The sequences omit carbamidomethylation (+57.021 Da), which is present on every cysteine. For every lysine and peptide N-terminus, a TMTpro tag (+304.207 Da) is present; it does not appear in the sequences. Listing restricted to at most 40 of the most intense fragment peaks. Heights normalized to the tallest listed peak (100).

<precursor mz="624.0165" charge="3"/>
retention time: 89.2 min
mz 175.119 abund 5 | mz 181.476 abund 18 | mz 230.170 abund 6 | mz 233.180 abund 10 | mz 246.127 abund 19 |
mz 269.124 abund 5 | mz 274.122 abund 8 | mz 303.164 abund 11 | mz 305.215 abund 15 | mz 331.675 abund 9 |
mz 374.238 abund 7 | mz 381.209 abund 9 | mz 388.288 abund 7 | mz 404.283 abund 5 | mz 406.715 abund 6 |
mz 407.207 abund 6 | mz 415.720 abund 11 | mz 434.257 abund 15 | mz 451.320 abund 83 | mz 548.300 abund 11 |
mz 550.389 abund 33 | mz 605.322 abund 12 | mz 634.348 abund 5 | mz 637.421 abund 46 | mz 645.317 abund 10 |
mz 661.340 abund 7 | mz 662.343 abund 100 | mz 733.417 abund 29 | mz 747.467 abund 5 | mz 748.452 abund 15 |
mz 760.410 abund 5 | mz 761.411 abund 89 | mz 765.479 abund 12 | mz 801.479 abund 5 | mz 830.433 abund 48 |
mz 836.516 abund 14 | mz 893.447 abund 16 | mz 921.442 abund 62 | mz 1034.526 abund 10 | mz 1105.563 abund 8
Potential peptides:
#1 ENGGVCIAQSVK (prob. 99%)
Modifications: only the fixed ones
Monoisotopic mass: 1869.0275 Da
Error: +0.1 ppm
Matched intensity: 78%
Backbone bonds with an ion: 11 of 11
Organism: Mus musculus
Measured neutral mass: 1869.028 Da
What each peak is: int(CI-CO) (246.127); int(CI) (274.122); cleaved tag (305.215); y4-H2O^2+ (374.238); b1 (434.257); y1 (451.320); b2 (548.300); y2 (550.389); b3 (605.322); a4 (634.348); y3 (637.421); b4-NH3 (645.317); b4 (662.343); a5 (733.417); y4-H2O (747.467); y4-NH3 (748.452); b5 (761.411); y4 (765.479); y5 (836.516); a6 (893.447); b6 (921.442); b7 (1034.526); b8 (1105.563)

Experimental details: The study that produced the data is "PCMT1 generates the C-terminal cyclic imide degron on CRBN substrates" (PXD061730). Species in the dataset: Homo sapiens and Mus musculus. Recorded for this sample: run type: fraction series; material: hippocampus; tmt channels: wild type and Crbn knockout mice (4 each); fraction: 7. Protease: trypsin. The mass spectrometer used was Orbitrap Eclipse, with HCD as the fragmentation method.